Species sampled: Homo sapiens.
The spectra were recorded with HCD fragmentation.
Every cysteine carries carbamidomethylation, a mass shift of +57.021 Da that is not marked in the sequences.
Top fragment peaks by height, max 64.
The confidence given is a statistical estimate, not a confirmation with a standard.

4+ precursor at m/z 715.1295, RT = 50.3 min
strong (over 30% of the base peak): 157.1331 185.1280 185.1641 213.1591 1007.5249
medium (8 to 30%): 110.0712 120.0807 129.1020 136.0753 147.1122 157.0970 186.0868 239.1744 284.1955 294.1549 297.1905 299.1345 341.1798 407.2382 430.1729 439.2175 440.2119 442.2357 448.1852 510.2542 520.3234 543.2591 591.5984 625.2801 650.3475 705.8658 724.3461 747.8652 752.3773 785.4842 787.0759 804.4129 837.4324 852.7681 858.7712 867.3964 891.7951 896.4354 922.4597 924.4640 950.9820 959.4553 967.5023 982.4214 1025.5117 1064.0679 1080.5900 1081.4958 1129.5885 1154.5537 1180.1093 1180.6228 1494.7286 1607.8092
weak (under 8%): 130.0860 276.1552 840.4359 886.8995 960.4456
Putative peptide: ALVGGTTMIIGHVLPDKETSLVDAYEK, very high
Error: -1.9 ppm | Taxon: Homo sapiens | Neutral mass: 2856.489 Da | Order not shown by the fragments: A1-L2, G4-T6, G11-V13, P15-K17
Peaks accounted for:
157.1331 → a2
185.1280 → b2
185.1641 → int. LV-CO
213.1591 → int. LV
1007.5249 → y18++
950.9820 → y17++
1064.0679 → y19++
747.8652 → y13++
858.7712 → y24+++
1025.5117 → y9
1494.7286 → y13
510.2542 → y4
129.1020 → y1-H2O
110.0712 → immonium H
1129.5885 → y20++
136.0753 → immonium Y
625.2801 → y5
924.4640 → y8
724.3461 → y6
1154.5537 → y10
407.2382 → int. IGHV
804.4129 → y14++
891.7951 → y25+++
1180.1093 → y21++
147.1122 → y1
294.1549 → int. GHV
157.0970 → int. VG
837.4324 → y7
284.1955 → b3
439.2175 → y3
787.0759 → y21+++
341.1798 → int. PDK
1607.8092 → y14
130.0860 → y1-NH3
276.1552 → y2